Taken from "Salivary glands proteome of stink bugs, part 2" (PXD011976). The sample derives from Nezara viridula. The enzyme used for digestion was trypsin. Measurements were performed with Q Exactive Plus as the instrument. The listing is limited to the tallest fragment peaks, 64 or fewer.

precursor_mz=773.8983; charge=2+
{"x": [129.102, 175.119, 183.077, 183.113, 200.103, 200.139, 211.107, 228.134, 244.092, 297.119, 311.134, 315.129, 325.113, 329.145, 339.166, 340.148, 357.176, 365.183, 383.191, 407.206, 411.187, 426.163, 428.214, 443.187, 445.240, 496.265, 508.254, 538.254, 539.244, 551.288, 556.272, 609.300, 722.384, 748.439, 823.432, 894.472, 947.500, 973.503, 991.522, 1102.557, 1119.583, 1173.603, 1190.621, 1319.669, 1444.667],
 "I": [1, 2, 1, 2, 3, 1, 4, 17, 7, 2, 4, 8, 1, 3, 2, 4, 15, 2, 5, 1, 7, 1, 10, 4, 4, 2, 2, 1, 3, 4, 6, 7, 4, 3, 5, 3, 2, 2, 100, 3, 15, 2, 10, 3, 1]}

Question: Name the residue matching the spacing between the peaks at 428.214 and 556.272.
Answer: Between the peaks lies a gap of 128.058, matching glutamine (Q), for which the residue mass is 128.059.

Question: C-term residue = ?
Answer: Arginine [R].

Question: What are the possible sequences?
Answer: LNEAQPATITTTMR, firm, 99%

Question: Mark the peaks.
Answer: 175.119 y1, 200.103 int(AQ), 200.139 a2, 211.107 b2-17, 228.134 b2, 244.092 int(NE), 297.119 int(NEA-18), 311.134 int(EAQ-18), 315.129 int(NEA), 329.145 int(EAQ), 339.166 b3-18, 340.148 b3-17, 357.176 b3, 407.206 y3, 411.187 b4-17, 428.214 b4, 443.187 int(NEAQ), 496.265 y9^2, 508.254 y4, 539.244 b5-17, 551.288 y10-18^2, 556.272 b5, 609.300 y5, 722.384 y6, 823.432 y7, 894.472 y8, 973.503 y9-18, 991.522 y9, 1102.557 y10-17, 1119.583 y10, 1190.621 y11, 1319.669 y12

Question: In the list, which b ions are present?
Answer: b2, b3, b4 and b5.

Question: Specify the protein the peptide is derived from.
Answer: Eukaryotic translation initiation factor 6 (EIF6, A0A9P0DV65), residues 224 to 237.

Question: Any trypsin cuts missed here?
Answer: No, none.